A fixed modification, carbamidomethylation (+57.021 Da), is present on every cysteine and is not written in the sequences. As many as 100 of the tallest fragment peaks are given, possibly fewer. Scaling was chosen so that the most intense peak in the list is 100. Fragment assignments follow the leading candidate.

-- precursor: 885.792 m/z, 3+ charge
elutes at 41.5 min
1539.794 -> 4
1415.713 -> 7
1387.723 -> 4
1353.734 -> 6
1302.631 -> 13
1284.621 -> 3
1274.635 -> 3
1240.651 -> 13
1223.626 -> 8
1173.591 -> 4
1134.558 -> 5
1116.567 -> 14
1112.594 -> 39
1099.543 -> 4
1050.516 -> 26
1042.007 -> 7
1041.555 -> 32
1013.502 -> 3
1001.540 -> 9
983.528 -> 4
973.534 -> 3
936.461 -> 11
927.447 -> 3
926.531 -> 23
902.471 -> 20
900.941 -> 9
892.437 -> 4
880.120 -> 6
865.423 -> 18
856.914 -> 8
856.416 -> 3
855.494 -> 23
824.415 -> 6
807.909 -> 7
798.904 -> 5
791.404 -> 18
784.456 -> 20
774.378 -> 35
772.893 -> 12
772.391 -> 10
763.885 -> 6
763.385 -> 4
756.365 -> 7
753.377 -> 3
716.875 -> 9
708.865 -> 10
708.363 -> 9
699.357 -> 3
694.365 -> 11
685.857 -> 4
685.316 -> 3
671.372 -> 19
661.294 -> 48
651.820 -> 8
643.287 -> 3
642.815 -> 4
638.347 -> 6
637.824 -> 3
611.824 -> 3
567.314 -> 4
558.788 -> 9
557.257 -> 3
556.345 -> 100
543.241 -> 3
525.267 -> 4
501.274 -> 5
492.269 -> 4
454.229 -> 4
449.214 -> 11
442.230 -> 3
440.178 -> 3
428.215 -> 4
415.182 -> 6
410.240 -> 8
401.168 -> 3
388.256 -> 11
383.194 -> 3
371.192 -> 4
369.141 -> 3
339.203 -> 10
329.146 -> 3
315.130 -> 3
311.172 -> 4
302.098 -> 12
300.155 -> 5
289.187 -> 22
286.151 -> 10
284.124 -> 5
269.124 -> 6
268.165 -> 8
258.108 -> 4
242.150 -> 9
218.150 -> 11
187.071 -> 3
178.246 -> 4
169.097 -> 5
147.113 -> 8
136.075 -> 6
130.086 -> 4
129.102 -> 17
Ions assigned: 129.102: y1-H2O, 130.086: y1-NH3, 136.075: immonium Y, 147.113: y1, 169.097: internal PA, 187.071: internal GE, 218.150: y2, 242.150: internal LQ, 258.108: internal ADA, 268.165: internal PAV, 269.124: b2-NH3, 284.124: internal DPA, 286.151: b2, 289.187: y3, 300.155: internal GEL, 302.098: internal DGE, 315.130: internal QAD, 329.146: internal ADAA, 339.203: internal PAVA, 371.192: internal ELQ, 383.194: internal DPAV, 388.256: y4, 401.168: internal VDGE, 410.240: internal PAVAA, 415.182: internal DGEL, 428.215: internal GELQ, 442.230: internal ELQA, 449.214: b3, 492.269: b8-H2O^2, 501.274: b8^2, 556.345: y6, 558.788: b9^2, 611.824: y13-H2O^2, 642.815: b11-H2O^2, 643.287: b5-H2O, 651.820: b11^2, 661.294: b5, 671.372: y7, 699.357: b12-H2O^2, 708.363: b12^2, 708.865: b12^2+i, 756.365: b6-H2O, 763.385: b13-H2O^2, 763.885: b13-NH3^2, 772.391: b13^2, 772.893: b13^2+i, 774.378: b6, 784.456: y8, 798.904: b14-H2O^2, 807.909: b14^2, 855.494: y9, 856.416: b15-H2O^2, 856.914: b15-NH3^2, 865.423: b15^2, 880.120: precursor-NH3^3, 900.941: b16^2, 902.471: b7, 926.531: y10, 927.447: b17-H2O^2, 936.461: b17^2, 983.528: b8-H2O, 1001.540: b8, 1041.555: y11, 1042.007: b19-NH3^2, 1050.516: b19^2, 1099.543: b9-NH3, 1112.594: y12, 1116.567: b9, 1134.558: b21^2, 1173.591: b10, 1223.626: y13-NH3, 1240.651: y13, 1274.635: a11, 1284.621: b11-H2O, 1302.631: b11, 1353.734: y14, 1387.723: a12, 1415.713: b12, 1539.794: y16
Likeliest peptide: ERYPDLKVDGELQADAALDPAVAAK, probability 99%
Molecular formula: C116H187N31O40 | Monoisotopic mass: 2654.3552 Da | Backbone bonds with an ion: 21 of 24 | Observed mass: 2654.354 Da

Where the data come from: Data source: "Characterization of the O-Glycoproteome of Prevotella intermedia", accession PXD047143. Organism: Prevotella intermedia ATCC 25611 = DSM 20706. Experimental condition: strain: ATCC 25611. The enzyme used for digestion was trypsin. Data were collected on Orbitrap Fusion Lumos.